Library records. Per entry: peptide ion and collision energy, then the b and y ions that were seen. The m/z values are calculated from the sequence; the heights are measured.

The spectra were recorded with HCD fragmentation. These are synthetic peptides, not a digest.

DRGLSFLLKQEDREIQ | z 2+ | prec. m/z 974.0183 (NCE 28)
916.505 ... 1.00 y15^2, 900.984 ... 0.32 b15^2, 147.076 ... 0.30 y1,
545.304 ... 0.29 y4, 844.442 ... 0.19 b14^2, 660.331 ... 0.13 y5,
779.920 ... 0.12 b13^2, 260.160 ... 0.10 y2, 1402.733 ... 0.10 b12,
272.135 ... 0.07 b2, 917.432 ... 0.07 y7, 1045.527 ... 0.06 y8,
1287.706 ... 0.05 b11, 789.425 ... 0.05 b7

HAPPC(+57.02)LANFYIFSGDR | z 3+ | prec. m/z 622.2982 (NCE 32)
581.268 ... 1.00 y5, 694.352 ... 0.79 y6, 857.415 ... 0.62 y7,
563.240 ... 0.49 b5, 861.404 ... 0.33 b8, 434.199 ... 0.31 y4,
504.740 ... 0.29 b9^2, 676.324 ... 0.28 b6, 338.665 ... 0.28 b6^2,
1008.472 ... 0.23 b9, 175.119 ... 0.23 y1, 209.103 ... 0.20 b2,
1118.526 ... 0.19 y9, 1004.484 ... 0.19 y8, 747.361 ... 0.19 b7,
374.184 ... 0.17 b7^2, 282.123 ... 0.16 b5^2, 347.167 ... 0.13 y3,
1171.535 ... 0.11 b10, 1189.564 ... 0.06 y10, 431.205 ... 0.05 b8^2,
403.209 ... 0.04 b4, 828.896 ... 0.03 y14^2, 306.156 ... 0.02 b3,
1284.619 ... 0.02 b11, 291.138 ... 0.01 y5^2, 290.146 ... 0.01 y2,
1302.648 ... 0.01 y11, 586.271 ... 0.01 b10^2, 202.108 ... 0.01 b4^2

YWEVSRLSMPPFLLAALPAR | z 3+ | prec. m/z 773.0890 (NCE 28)
583.358 ... 1.00 y11^2, 1152.551 ... 0.83 b9, 598.367 ... 0.79 y6,
711.451 ... 0.52 y7, 984.559 ... 0.46 y18^2, 527.330 ... 0.45 y5,
343.209 ... 0.32 y3, 1068.656 ... 0.30 y10, 803.908 ... 0.28 b13^2,
456.293 ... 0.24 y4, 747.366 ... 0.22 b12^2, 860.450 ... 0.19 b14^2,
824.535 ... 0.17 y8, 350.150 ... 0.16 b2, 895.969 ... 0.15 b15^2,
673.832 ... 0.15 b11^2, 920.037 ... 0.12 y17^2

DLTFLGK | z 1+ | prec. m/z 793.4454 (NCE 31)
317.218 ... 1.00 y3, 477.234 ... 0.71 b4, 464.287 ... 0.68 y4,
330.166 ... 0.56 b3, 678.419 ... 0.45 y6, 565.334 ... 0.43 y5,
590.318 ... 0.38 b5, 204.134 ... 0.35 y2

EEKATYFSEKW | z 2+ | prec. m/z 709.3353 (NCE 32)
333.192 ... 1.00 y2, 205.097 ... 0.96 y1, 1031.483 ... 0.70 y8,
960.446 ... 0.56 y7, 458.225 ... 0.52 b4, 549.267 ... 0.49 y4,
859.398 ... 0.44 y6, 696.335 ... 0.30 y5, 1159.578 ... 0.28 y9,
462.235 ... 0.22 y3, 559.272 ... 0.19 b5

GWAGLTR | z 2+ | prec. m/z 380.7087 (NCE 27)
517.309 ... 1.00 y5, 446.272 ... 0.34 y4, 244.108 ... 0.33 b2,
175.119 ... 0.05 y1, 276.167 ... 0.03 y2, 389.251 ... 0.03 y3,
315.145 ... 0.02 b3, 352.198 ... 0.02 y6^2, 372.167 ... 0.01 b4